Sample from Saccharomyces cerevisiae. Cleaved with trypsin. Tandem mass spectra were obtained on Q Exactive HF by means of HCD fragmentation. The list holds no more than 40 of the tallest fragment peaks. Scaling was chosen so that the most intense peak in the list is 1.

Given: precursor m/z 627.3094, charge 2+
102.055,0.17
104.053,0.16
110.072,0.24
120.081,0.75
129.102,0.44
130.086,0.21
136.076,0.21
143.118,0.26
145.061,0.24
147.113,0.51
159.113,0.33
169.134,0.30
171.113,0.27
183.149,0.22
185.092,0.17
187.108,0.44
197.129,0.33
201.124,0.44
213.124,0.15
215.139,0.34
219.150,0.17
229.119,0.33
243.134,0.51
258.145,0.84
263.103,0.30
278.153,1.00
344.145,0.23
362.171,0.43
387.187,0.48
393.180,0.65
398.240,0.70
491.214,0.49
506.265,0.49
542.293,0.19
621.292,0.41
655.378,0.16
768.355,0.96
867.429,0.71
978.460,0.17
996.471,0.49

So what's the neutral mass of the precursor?
Computed: 1252.604 Da. Method: (m/z − 1.00728) × 2.

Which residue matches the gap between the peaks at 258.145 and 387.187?
With a residue mass of 129.043, glutamate (E) matches the gap of 129.042.

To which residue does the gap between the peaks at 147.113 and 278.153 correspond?
The interval measures 131.040 and matches methionine (M), residue mass 131.040.

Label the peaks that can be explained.
| m/z | ion |
|---|---|
| 278.153 | y2 |
| 768.355 | y6 |
| 258.145 | b3 |
| 120.081 | immonium F |
| 867.429 | y7 |
| 393.180 | y3 |
| 243.134 | int LE |
| 147.113 | y1 |
| 491.214 | int EVFD |
| 506.265 | y4 |
| 996.471 | y8 |
| 387.187 | b4 |
| 129.102 | y1-H2O |
| 201.124 | int EV-CO |
| 362.171 | int VFD |
| 621.292 | y5 |
| 215.139 | int LE-CO |
| 229.119 | int EV |
| 263.103 | int FD |
| 171.113 | int GL |
| 143.118 | int GL-CO |
| 145.061 | b2 |
| 344.145 | int DID |
| 130.086 | y1-NH3 |
| 978.460 | y8-H2O |
| 102.055 | immonium E |
| 104.053 | immonium M |

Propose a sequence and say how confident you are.
1) SGLEVFDIDMK, very high, 99%

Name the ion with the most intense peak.
m/z 278.153 is due to y2, that is, the last 2 residues (MK), charge 1+.

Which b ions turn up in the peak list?
b2, b3 and b4.

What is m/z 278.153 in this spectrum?
Peak at m/z 278.153, assigned y2: the last 2 residues (MK), charge 1+.